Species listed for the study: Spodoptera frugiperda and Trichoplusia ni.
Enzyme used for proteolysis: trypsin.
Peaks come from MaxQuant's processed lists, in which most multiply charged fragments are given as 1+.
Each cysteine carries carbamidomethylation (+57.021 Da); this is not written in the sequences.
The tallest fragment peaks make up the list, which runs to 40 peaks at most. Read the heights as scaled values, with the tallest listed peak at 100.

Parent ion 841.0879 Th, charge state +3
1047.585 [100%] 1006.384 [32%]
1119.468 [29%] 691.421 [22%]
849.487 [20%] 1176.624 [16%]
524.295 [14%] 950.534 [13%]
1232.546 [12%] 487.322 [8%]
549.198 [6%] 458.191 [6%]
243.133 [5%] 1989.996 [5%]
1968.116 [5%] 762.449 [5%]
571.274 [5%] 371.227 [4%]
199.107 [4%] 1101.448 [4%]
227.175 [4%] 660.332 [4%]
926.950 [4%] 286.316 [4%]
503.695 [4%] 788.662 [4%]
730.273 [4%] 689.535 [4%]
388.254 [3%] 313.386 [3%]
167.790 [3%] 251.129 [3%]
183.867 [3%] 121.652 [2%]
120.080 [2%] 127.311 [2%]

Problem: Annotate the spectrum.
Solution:
120.080,imm. F
199.107,internal-PT
227.175,internal-IL
243.133,internal-IE
371.227,y3-NH3+
388.254,y3+
458.191,internal-PTGSD
487.322,y4+
524.295,y10++
549.198,b5+
571.274,internal-PTGSDI
691.421,y6+
730.273,b7-NH3+
762.449,y7+
849.487,y8+
950.534,y9+
1006.384,b10+
1047.585,y10+
1101.448,b11-H2O+
1119.468,b11+
1176.624,y11+
1232.546,b12+

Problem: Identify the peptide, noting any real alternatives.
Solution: TDAM(ox)NPTGSDILIEPTSAGFVQLK
Confidence in the match: 99%

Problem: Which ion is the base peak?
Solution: The peak at m/z 1047.585 is assigned to y10+, which represents the last 10 residues (PTSAGFVQLK), charge 1+.

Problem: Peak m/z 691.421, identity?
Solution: The peak at m/z 691.421 is y6+: the last 6 residues (GFVQLK), charge 1+.